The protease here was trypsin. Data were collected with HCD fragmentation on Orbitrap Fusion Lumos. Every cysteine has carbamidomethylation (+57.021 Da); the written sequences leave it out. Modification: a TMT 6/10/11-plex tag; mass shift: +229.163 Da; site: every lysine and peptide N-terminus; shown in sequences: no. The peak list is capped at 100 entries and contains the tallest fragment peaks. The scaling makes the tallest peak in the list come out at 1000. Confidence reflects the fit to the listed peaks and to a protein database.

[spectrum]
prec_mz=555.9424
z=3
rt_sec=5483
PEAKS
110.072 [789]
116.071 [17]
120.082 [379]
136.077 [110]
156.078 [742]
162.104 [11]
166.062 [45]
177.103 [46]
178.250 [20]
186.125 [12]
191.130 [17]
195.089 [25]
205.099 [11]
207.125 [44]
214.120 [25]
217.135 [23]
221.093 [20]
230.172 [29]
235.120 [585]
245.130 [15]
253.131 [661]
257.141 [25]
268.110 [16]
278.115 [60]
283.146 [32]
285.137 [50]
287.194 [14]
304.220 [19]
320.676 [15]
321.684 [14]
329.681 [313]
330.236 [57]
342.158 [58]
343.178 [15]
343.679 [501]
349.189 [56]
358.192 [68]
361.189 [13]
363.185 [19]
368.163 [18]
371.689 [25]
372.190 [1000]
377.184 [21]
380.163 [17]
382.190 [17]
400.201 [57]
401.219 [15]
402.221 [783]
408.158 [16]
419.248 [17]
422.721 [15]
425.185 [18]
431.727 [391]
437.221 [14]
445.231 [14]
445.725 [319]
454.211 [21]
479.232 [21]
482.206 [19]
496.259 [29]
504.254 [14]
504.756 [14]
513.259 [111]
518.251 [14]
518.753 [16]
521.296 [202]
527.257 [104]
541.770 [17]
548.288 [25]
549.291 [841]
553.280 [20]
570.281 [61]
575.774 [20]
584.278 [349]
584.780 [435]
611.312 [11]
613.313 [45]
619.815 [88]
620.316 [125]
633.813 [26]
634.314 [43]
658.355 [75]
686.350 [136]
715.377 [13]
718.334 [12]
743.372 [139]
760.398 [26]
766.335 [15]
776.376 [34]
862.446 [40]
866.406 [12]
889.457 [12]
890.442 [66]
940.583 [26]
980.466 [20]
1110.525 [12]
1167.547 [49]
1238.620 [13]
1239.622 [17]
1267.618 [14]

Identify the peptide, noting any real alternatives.
GDFHGFYGGVFPH
Conf.: 0.99
Alternative assignments: -

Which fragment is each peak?
ion	m/z
Imm-H	110.072
Imm-F	120.082
Imm-Y	136.077
y1	156.078
internal GF-CO	177.103
internal HG	195.089
internal GF	205.099
internal GGV	214.120
internal FP-CO	217.135
internal YG	221.093
intact tag	230.172
y2-H2O	235.120
internal FP	245.130
y2	253.131
internal FH-CO	257.141
internal YGG	278.115
internal FH	285.137
b1	287.194
internal FHG	342.158
b4^2+	343.679
internal GGVF	361.189
b5-H2O^2+	363.185
internal GFY	368.163
b5^2+	372.190
internal YGGV	377.184
y3-H2O	382.190
y3	400.201
internal GVFP	401.219
b2	402.221
internal GFYG	425.185
b6^2+	445.725
b7-H2O^2+	518.251
b7-H2O^2+ isotope	518.753
a3	521.296
b7^2+	527.257
b3	549.291
b9^2+	584.278
b9^2+ isotope	584.780
y6	613.313
b10^2+	633.813
a4	658.355
b4	686.350
a5	715.377
b5	743.372
y7	776.376
a6	862.446
b6	890.442
y9	980.466
b8	1110.525
b9	1167.547

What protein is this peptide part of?
Transcriptional regulator, MarR family (Dhaf_0324, B8G0X2), residues 177 to 189.

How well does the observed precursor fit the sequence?
Using the theoretical m/z of 555.9386, one obtains an error of +6.9 ppm.

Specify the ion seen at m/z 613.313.
m/z 613.313, ion y6, the last 6 residues (GGVFPH), charge 1+.

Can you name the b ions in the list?
b1, b2, b3, b4, b5, b6, b7, b8, b9 and b10.